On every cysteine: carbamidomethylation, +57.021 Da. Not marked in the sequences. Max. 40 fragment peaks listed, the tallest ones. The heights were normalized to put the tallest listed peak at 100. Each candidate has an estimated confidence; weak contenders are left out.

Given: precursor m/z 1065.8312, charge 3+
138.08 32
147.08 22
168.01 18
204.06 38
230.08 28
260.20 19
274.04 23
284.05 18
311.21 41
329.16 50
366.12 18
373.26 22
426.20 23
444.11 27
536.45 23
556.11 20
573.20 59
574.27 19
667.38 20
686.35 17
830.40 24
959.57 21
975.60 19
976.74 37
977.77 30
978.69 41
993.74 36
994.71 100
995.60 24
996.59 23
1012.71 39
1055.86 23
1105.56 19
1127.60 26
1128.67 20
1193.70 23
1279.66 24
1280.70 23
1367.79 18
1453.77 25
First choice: [Formyl]-NSVDELNNNVEAVSQTSSSSFQYMYLLK (moderate); alternatively NS[Formyl]VDELNNNVEAVSQTSSSSFQYMYLLK (very low)
Positional isomers that this scan does not fully resolve.
Protein's organism: Homo sapiens
Measured neutral mass: 3194.472 Da
Fragment assignments (top candidate):
y(1)	147.08
b(2)	230.08
y(2)	260.20
b(3)-H2O	311.21
b(3)	329.16
y(3)	373.26
b(4)-H2O	426.20
b(4)	444.11
y(4)	536.45
b(5)-NH3	556.11
b(5)	573.20
b(5)+i	574.27
y(5)	667.38
b(6)	686.35
y(6)	830.40
b(19)-H2O²⁺	993.74
y(8)	1105.56
b(10)	1127.60
b(10)+i	1128.67
y(10)	1279.66
y(10)+i	1280.70
y(24)-H2O²⁺	1367.79
y(12)	1453.77

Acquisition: Taxon: Homo sapiens. Experimental condition: material: neuron-derived exosomes from blood plasma; clinical group: Parkinson disease; extract: L1CAM immunocapture, S-trap tryptic digest. Digestion protease: trypsin. These are HCD spectra acquired on Orbitrap Fusion. Low-resolution MS/MS; allow 0.5 m/z on fragment masses.